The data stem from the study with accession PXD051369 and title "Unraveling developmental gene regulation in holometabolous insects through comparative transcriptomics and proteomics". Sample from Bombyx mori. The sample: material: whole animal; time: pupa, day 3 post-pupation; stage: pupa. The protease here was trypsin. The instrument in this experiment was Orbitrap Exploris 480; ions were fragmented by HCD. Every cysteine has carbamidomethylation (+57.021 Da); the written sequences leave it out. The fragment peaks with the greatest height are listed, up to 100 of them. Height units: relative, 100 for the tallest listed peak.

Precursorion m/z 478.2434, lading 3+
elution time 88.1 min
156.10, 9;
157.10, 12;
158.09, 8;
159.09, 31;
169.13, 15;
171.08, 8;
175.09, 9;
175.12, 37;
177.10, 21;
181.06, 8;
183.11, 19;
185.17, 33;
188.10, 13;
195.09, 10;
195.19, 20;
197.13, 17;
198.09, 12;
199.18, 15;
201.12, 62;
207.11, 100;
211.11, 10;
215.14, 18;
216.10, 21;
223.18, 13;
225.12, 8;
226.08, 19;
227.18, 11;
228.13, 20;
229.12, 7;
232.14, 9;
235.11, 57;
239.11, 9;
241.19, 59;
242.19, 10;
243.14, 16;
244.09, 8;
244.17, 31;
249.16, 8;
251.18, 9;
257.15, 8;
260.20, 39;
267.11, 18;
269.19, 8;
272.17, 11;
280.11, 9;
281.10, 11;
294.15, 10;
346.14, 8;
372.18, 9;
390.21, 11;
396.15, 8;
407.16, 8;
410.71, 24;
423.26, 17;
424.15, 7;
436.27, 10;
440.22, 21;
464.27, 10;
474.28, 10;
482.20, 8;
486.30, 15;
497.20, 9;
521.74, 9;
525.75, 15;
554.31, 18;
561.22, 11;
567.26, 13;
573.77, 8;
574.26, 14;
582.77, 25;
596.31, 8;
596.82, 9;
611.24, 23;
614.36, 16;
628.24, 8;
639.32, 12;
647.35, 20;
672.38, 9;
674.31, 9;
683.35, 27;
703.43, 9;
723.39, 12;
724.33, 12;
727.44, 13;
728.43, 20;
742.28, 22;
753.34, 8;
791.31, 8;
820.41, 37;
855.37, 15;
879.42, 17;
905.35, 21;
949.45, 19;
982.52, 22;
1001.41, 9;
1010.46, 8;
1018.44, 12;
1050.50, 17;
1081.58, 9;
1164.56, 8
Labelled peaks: y2 (260.20) | y3 (423.26) | y4 (554.31) | y5 (683.35) | y6 (820.41) | y6^2+ (410.71) | y7 (949.45) | y8 (1050.50) | y8^2+ (525.75) | y9^2+ (582.77) | y10^2+ (639.32) | b1 (156.10) | b2 (269.19) | b7 (879.42) | b7^2+ (440.22) | b8 (1010.46) | y9-H2O^2+ (573.77) | y9-NH3^2+ (574.26) | b2-H2O (251.18) | a2 (241.19) | int(EHE) (396.15) | int(EMY) (424.15) | int(NTEH) (482.20) | int(TEHE) (497.20) | int(HEMY) (561.22)
First choice: (ac)-ILNTEHEMYLK
Estimated confidence: 80%